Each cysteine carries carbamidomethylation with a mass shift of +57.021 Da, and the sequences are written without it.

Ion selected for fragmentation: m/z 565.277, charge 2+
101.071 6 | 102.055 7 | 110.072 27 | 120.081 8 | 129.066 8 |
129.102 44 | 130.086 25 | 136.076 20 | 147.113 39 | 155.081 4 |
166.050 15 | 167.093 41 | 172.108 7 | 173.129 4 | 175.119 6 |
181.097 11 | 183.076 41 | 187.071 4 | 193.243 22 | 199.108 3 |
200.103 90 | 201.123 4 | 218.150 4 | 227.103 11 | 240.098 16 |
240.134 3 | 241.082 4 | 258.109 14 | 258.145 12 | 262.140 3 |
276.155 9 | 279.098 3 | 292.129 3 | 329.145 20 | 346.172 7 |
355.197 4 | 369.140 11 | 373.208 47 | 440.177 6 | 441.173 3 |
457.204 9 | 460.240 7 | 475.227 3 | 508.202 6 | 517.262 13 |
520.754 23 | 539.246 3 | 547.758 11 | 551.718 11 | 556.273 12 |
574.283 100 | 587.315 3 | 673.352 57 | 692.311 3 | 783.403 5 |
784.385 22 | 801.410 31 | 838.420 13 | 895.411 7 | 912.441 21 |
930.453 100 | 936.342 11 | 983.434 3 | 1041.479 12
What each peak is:
101.071: Q immonium
102.055: E immonium
129.102: y1-H2O
130.086: y1-NH3
147.113: y1
172.108: a2
183.076: b2-NH3
199.108: internal PE-CO
200.103: b2
227.103: internal PE
240.098: internal QE-H2O
258.109: internal QE
258.145: y2-H2O
276.155: y2
329.145: b3
355.197: y3-H2O
373.208: y3
440.177: b4-NH3
457.204: b4
460.240: y4
517.262: y5
520.754: y10-H2O 2+
539.246: b5-NH3
556.273: b5
574.283: y6
673.352: y7
783.403: y8-H2O
784.385: y8-NH3
801.410: y8
912.441: y9-H2O
930.453: y9
983.434: b10
1041.479: y10-NH3
Ranked matches:
1) AQEQVGGSPEK [99%]
PTMs: none; Elemental formula: C46H76N14O19; Calculated monoisotopic mass: 1128.5411 Da; Share of listed intensity explained: 74%; Precursor neutral mass: 1128.539 Da

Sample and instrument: Sampled organism(s): Homo sapiens. Fragmentation by HCD.